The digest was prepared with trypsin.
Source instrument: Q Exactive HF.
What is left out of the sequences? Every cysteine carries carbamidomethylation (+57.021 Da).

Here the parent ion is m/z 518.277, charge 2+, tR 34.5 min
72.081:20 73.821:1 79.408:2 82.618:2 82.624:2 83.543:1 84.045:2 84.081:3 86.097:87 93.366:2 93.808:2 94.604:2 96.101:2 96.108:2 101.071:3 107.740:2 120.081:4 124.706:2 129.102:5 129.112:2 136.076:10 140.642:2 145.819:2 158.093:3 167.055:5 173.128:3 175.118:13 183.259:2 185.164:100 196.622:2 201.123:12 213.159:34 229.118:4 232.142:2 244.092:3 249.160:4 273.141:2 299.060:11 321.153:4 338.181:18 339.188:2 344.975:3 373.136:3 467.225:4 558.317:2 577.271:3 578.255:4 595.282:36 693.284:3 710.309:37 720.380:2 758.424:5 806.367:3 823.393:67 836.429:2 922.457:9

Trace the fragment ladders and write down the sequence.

Precursor (2+) at m/z 518.277: neutral mass 1034.539 Da.

The y series is read from the C-terminus and starts from water plus a proton (19.018):
y1 175.118: +156.100 = R
y2 338.181: +163.063 = Y
y3 467.225: +129.044 = E
y4 595.282: +128.057 = Q
y5 710.309: +115.027 = D
y6 823.393: +113.084 = L/I
y7 922.457: +99.064 = V
From: last y ion; to: whole peptide (MH+); difference: 113.09 = L/I

Result: LVIDQEYR, 1034.540 Da (calculated). The masses do not tell L from I, so that choice is not read from the ladders.

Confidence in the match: 99%
Ion assignments:
immonium V: 72.081
immonium E-H2O: 84.045
immonium L/I: 86.097
immonium Q: 101.071
immonium R: 129.112
immonium Y: 136.076
y1-NH3: 158.093
y1: 175.118
a2: 185.164
internal ID-CO: 201.123
b2: 213.159
internal ID: 229.118
internal DQ: 244.092
y2-NH3: 321.153
y2: 338.181
internal DQE: 373.136
y3: 467.225
y4-H2O: 577.271
y4-NH3: 578.255
y4: 595.282
y5-NH3: 693.284
y5: 710.309
y6-NH3: 806.367
y6: 823.393
y7: 922.457